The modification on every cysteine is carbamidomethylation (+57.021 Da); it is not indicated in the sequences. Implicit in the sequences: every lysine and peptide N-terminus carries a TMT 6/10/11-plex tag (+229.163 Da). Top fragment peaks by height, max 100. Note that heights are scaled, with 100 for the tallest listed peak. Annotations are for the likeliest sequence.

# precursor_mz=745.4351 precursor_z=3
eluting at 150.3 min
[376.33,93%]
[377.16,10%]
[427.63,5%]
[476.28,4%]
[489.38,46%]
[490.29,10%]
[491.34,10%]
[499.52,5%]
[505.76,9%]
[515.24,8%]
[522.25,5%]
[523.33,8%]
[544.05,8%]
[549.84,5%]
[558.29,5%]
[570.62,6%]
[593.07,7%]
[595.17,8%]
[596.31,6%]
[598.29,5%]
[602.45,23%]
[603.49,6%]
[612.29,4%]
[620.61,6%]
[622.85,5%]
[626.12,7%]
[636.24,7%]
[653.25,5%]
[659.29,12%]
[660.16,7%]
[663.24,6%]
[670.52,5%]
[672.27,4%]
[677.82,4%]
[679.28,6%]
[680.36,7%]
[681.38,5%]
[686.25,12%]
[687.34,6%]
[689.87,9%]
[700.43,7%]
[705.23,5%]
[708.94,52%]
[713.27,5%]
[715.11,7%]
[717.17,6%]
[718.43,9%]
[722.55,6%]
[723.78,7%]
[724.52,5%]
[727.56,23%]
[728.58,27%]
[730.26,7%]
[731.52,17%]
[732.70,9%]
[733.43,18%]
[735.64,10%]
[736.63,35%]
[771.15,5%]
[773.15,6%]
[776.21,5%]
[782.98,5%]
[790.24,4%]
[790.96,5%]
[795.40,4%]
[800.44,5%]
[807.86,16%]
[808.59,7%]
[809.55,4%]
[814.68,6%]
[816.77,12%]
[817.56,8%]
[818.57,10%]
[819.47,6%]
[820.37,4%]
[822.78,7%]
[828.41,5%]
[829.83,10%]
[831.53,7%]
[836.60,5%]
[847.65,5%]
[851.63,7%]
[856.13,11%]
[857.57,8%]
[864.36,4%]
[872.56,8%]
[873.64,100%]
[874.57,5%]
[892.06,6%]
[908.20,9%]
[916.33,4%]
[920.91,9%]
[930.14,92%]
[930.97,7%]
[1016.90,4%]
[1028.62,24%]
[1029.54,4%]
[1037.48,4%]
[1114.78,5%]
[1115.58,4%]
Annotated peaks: 376.33 is y1, 489.38 is y2, 602.45 is y3, 731.52 is y4, 818.57 is y5, 831.53 is y13^2+, 1028.62 is b7, 659.29 is b10^2+, 708.94 is b11^2+, 873.64 is b14^2+, 930.14 is b15^2+, 377.16 is y1 isotope, 490.29 is y2 isotope, 603.49 is y3 isotope, 732.70 is y4 isotope, 819.47 is y5 isotope, 1029.54 is b7 isotope
Call: TELLQTLSSDVSELLK
Match confidence: 99%
PTMs: only the fixed ones
Organism: Homo sapiens
Measured neutral mass: 2233.283 Da
Residues the ladder does not order: T1-L3, L4-L7, S8-D10

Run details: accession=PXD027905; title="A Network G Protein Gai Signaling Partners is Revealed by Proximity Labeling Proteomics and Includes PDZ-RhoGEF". The sample comes from Homo sapiens. Digestion of the proteins employed trypsin. Setup: Orbitrap Fusion, CID. Fragment m/z values are accurate only to about 0.5.